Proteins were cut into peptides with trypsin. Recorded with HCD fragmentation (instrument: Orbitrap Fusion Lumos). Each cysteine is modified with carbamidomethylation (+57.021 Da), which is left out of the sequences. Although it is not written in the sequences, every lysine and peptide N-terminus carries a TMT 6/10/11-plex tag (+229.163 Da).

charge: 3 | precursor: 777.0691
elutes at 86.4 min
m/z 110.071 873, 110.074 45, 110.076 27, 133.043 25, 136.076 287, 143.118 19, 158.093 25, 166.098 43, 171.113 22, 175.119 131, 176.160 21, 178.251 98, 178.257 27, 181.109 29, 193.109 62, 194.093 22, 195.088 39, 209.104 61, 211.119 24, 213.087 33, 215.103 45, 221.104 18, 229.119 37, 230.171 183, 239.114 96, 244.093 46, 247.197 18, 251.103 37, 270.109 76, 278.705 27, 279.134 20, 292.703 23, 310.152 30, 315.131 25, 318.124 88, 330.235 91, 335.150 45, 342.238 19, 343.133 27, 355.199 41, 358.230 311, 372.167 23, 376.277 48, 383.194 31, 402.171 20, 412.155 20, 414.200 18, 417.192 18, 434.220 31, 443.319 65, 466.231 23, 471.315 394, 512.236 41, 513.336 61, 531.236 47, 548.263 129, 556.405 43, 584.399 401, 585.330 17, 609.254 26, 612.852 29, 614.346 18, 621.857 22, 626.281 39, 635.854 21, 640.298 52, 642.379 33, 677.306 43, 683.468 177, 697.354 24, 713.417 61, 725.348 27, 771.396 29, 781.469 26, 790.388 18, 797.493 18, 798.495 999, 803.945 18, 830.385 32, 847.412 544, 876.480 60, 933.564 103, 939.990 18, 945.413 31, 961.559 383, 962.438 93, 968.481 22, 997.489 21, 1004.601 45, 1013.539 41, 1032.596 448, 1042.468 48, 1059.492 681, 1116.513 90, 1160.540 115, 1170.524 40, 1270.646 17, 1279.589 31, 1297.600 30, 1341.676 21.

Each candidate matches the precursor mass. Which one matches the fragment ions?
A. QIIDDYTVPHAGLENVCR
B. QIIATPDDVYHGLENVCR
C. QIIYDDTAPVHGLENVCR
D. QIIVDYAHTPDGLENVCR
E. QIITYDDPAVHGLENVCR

D. Matched b and y ions: 10 for A, 10 for B, 10 for C, 20 for D and 10 for E.

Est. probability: 99%
Marked peaks:
110.07: imm. H
133.04: imm. C(cam)
136.08: imm. Y
143.12: int(GL-CO)
158.09: y(1)-NH3
171.11: int(GL)
175.12: y(1)
181.11: int(AH-CO)
209.10: int(AH)
211.12: int(HT-CO)
213.09: int(PD)
215.10: int(VD)
221.10: int(HT-H2O)
230.17: intact tag
239.11: int(HT)
244.09: int(EN)
270.11: int(PDG)
310.15: int(AHT)
318.12: y(2)-NH3
330.24: a(1)
335.15: y(2)
358.23: b(1)
372.17: int(YAH)
383.19: int(PDGL)
414.20: int(GLEN)
417.19: y(3)-NH3
434.22: y(3)
443.32: a(2)
471.32: b(2)
512.24: int(PDGLE)
531.24: y(4)-NH3
548.26: y(4)
556.41: a(3)
584.40: b(3)
585.33: b(8)++
626.28: int(PDGLEN)
635.85: b(9)++
640.30: y(11)-H2O++
677.31: y(5)
683.47: b(4)
771.40: precursor-NH3+++
781.47: b(5)-NH3
790.39: y(6)
798.50: b(5)
830.39: y(7)-NH3
847.41: y(7)
933.56: a(6)
945.41: y(8)-NH3
961.56: b(6)
962.44: y(8)
1004.60: a(7)
1032.60: b(7)
1042.47: y(9)-NH3
1059.49: y(9)
1160.54: y(10)
1279.59: y(11)-H2O
1297.60: y(11)